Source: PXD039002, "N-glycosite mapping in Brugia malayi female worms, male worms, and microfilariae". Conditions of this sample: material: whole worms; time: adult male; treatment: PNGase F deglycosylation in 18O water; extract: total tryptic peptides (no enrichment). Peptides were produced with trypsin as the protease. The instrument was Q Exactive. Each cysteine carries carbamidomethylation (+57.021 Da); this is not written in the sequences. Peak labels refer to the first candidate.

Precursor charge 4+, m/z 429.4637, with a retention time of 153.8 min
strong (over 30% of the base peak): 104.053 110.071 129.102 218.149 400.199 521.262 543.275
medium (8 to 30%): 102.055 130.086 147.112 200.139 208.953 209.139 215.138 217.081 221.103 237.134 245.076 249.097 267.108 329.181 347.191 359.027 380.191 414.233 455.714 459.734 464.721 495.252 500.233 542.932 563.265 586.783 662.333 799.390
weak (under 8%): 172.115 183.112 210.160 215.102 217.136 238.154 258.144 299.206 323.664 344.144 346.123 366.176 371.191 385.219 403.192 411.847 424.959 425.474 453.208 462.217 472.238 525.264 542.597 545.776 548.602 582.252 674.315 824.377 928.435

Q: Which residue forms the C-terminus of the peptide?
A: Lysine, written K.

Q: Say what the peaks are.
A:
y1 +K 147.112
y2 +A 218.149
y3 +E 347.191
y4 +D 462.217
y5 +T 563.265
y6 +V 662.333
y7 +H 799.390
y7²⁺ 400.199
y8 +E 928.435
y8²⁺ 464.721
y9²⁺ +L 521.262
y10²⁺ +M 586.783
y14³⁺ 548.602
b2 +AK 200.139
b3 +V 299.206
b4 +D 414.233
b5 +E 543.275
b6 +M 674.315
y1-H2O 129.102
y1-NH3 130.086
y3-H2O 329.181
y8-H2O²⁺ 455.714
b2-NH3 183.112
b5-H2O 525.264
parent-H2O⁴⁺ 424.959
HV-CO internal 209.139
VD internal 215.102
TD internal 217.081
HV internal 237.134
DE internal 245.076
EH-H2O internal 249.097
EH internal 267.108
VDE internal 344.144
TDE internal 346.123
EHV internal 366.176
LEH internal 380.191
HVTD internal 453.208
KVDE internal 472.238
Imm-E 102.055
Imm-M 104.053
Imm-H 110.071

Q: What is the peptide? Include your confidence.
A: AKVDEMLEHVTDEAK
Estimated probability: 99%
Runners-up: nothing close

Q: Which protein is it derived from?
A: Polyprotein allergen nematode domain-containing protein (Bma-npa-1, A0A4E9FPK7), residues 712 to 726; it is shared, with other genes numbering 2.

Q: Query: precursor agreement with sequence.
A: Theoretical m/z = 429.4634, thus error = +0.8 ppm.

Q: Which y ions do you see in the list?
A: y1, y2, y3, y4, y5, y6, y7, y8, y9, y10 and y14.

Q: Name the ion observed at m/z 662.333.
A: That's y6 at m/z 662.333, in other words the last 6 residues (VTDEAK), charge 1+.